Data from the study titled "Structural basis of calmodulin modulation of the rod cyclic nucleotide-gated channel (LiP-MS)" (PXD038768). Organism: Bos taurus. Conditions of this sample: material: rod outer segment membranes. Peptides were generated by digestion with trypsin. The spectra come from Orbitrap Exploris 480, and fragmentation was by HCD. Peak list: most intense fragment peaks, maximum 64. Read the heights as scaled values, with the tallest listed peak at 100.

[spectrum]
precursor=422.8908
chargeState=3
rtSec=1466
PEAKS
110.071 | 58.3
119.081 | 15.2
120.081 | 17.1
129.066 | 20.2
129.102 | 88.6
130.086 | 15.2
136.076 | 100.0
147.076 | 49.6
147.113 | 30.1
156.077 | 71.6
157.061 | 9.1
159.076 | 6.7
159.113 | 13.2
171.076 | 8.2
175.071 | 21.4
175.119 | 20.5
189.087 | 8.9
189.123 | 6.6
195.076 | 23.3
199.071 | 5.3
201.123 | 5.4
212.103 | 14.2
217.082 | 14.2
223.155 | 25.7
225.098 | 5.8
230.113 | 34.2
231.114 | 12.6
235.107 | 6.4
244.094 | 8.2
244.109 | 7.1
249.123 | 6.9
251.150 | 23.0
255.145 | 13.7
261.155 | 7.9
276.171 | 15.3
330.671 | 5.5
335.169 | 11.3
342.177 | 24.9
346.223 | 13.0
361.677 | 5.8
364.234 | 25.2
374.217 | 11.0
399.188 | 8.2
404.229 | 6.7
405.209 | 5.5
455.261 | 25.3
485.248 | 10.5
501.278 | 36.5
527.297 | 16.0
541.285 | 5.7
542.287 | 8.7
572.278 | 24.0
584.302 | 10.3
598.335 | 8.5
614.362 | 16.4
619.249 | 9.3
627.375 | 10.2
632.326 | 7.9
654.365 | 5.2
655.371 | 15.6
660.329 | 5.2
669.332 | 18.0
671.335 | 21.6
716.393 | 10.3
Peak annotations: 147.113 y1, 261.155 y2, 485.248 y4, 572.278 y5, 669.332 y6, 335.169 y6^2+, 251.150 b2, 364.234 b3, 527.297 b4, 598.335 b5, 129.102 y1-H2O, 130.086 y1-NH3, 346.223 b3-H2O, 255.145 b4-H2O^2+, 223.155 a2, 110.071 Imm-H, 136.076 Imm-Y
Matches:
1. HIIYAPSSHNK	0.99
Formula: C57H87N17O16 | Monoisotopic mass: 1265.6517 Da | Share of listed intensity explained: 42% | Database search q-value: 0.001 | Protein's organism: Bos taurus | Order not shown by the fragments: H1-I2, S8-H9